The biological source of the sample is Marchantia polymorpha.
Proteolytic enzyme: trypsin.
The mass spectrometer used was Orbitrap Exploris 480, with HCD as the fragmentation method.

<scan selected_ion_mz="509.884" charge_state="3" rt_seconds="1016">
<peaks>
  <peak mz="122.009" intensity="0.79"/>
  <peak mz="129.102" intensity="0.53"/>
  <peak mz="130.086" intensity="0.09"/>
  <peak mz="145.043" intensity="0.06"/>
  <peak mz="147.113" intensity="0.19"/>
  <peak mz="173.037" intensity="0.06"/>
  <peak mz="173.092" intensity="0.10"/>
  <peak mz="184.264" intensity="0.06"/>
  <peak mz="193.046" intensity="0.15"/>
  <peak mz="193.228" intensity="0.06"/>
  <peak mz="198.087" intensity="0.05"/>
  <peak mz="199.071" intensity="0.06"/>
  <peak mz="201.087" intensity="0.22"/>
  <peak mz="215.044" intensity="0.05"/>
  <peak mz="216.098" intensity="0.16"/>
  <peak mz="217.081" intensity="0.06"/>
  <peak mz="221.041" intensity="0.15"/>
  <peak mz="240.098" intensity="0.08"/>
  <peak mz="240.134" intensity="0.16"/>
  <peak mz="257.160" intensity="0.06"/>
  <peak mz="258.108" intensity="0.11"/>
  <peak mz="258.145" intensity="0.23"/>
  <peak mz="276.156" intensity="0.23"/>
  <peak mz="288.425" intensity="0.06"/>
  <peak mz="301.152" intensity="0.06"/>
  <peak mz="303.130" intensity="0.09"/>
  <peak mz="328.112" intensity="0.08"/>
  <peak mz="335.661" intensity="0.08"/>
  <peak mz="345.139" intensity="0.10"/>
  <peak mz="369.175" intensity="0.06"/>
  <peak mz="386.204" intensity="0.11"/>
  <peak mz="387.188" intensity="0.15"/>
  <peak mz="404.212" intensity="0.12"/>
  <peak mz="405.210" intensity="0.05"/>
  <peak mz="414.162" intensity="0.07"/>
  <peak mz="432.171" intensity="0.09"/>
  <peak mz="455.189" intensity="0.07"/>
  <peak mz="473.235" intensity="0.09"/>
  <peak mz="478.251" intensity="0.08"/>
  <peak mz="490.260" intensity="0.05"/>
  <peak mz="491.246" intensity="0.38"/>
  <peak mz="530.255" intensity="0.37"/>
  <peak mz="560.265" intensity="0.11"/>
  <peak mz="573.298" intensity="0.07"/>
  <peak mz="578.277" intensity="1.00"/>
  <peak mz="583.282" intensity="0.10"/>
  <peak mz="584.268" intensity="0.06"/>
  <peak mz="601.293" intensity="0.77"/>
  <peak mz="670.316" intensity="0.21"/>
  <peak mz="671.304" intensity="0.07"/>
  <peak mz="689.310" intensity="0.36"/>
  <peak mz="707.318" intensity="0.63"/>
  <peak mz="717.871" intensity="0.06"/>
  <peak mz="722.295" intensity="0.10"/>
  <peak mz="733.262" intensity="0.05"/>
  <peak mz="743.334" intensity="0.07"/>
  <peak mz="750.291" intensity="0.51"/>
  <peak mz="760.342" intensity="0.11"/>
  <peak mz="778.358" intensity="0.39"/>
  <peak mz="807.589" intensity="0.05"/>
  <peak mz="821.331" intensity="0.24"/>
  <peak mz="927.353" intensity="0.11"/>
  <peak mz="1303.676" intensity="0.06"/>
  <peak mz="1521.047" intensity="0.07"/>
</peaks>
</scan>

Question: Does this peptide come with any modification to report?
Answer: Yes, list methylthio (MMTS) blocking on C7.

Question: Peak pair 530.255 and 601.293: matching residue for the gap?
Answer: The observed gap, 71.038, agrees with the residue mass of alanine (A), 71.037.

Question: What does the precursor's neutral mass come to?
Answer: Applying (m/z − 1.00728) × 3 yields 1526.630 Da.

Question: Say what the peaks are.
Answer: y1 (147.113) | y2 (276.156) | y3 (404.212) | y4 (491.246) | y5 (578.277) | y6 (707.318) | y7 (778.358) | y8 (927.353) | b2 (257.160) | b3 (386.204) | b4 (473.235) | b5 (530.255) | b6 (601.293) | b6++ (301.152) | b7 (750.291) | b8 (821.331) | y1-H2O (129.102) | y1-NH3 (130.086) | y2-H2O (258.145) | y3-NH3 (387.188) | y5-H2O (560.265) | y6-H2O (689.310) | y7-H2O (760.342) | b2-NH3 (240.134) | b3-NH3 (369.175) | b6-H2O (583.282) | b6-NH3 (584.268) | b7-NH3 (733.262) | a6 (573.298) | a7 (722.295) | AE-CO internal (173.092) | AC[Methylthio]-CO internal (193.046) | SQ-H2O internal (198.087) | ES-H2O internal (199.071) | AE internal (201.087) | SQ internal (216.098) | ES internal (217.081) | AC[Methylthio] internal (221.041) | QE-H2O internal (240.098) | QE internal (258.108) | SSQ internal (303.130) | QES internal (345.139) | ESSQ internal (432.171)

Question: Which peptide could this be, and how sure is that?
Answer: KQESGAC[Methylthio]AESSQEK (99%)

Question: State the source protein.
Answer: Exocyst subunit Exo70 family protein (AXG93_2423s1120, A0A176VR95), residues 92 to 105; number of other genes with the same peptide: 1.

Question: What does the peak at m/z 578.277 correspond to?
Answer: m/z 578.277: y5, the last 5 residues (SSQEK), charge 1+.

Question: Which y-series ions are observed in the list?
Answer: y1, y2, y3, y4, y5, y6, y7 and y8.